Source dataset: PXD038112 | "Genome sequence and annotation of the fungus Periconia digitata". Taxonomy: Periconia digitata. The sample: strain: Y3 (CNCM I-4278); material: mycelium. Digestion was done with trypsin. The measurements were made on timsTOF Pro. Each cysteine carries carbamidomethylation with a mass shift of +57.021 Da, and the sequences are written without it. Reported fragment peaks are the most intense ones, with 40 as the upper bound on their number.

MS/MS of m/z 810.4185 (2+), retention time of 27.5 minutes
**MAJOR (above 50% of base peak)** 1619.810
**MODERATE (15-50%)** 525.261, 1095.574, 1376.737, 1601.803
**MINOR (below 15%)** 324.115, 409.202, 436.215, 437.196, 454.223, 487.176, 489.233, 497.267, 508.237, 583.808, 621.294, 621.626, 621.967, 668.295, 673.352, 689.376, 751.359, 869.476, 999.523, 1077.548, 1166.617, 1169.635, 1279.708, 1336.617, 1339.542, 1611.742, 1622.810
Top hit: QDPIAPEPVALNEAR
Confidence: 99%
Molecular formula: C70H114N20O24; Calculated mass: 1618.8315 Da; Share of listed intensity explained: 46%; Backbone bonds with an ion: 7 of 14; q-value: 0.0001; From protein: MACPF domain-containing protein (PDIGIT_LOCUS3599, A0A9W4U9C4); Taxon: Periconia digitata; Neutral mass: 1618.822 Da
Explained peaks:
m/z 489.233: y4
m/z 673.352: y6 +AL
m/z 869.476: y8 +PV
m/z 1095.574: y10 +PE
m/z 1166.617: y11 +A
m/z 583.808: y11 2+
m/z 1279.708: y12 +I
m/z 1376.737: y13 +P
m/z 454.223: b4
m/z 525.261: b5 +A
m/z 751.359: b7 +PE
m/z 1077.548: y10-H2O
m/z 324.115: b3-NH3
m/z 436.215: b4-H2O
m/z 437.196: b4-NH3
m/z 508.237: b5-NH3
m/z 497.267: a5